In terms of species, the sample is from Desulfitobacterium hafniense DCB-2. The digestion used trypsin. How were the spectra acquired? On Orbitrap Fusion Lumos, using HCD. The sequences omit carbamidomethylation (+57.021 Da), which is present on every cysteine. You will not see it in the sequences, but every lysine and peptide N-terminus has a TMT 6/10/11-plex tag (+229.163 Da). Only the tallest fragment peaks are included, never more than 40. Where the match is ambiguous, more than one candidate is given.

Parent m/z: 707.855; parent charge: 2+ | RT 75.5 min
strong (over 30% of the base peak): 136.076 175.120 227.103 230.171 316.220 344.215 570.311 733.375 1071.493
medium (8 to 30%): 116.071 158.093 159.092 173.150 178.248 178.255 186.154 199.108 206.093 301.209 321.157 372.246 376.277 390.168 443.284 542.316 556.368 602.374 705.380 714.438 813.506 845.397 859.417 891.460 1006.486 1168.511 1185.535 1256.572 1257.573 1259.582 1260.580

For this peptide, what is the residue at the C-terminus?
Arginine (R).

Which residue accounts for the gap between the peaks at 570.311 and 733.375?
The residue matching the gap of 163.064 is tyrosine (Y), residue mass 163.063.

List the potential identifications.
- NPEYWSAYR - very strong, 99%

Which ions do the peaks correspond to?
230.171 is tag ion | 1071.493 is y8 | 344.215 is b1 | 136.076 is immonium Y | 175.120 is y1 | 316.220 is a1 | 227.103 is internal PE | 570.311 is b3 | 733.375 is b4 | 159.092 is immonium W | 845.397 is y6 | 390.168 is internal PEY | 321.157 is y2-NH3 | 1006.486 is b6 | 542.316 is a3 | 158.093 is y1-NH3 | 199.108 is internal PE-CO | 705.380 is a4

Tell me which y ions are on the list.
y1, y6 and y8.

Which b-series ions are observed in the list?
b1, b3, b4 and b6.

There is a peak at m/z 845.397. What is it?
That's y6 at m/z 845.397, in other words the last 6 residues (YWSAYR), charge 1+.

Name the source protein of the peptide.
Carboxyl-terminal protease (Dhaf_4427, B8FVN0), residues 407 to 415.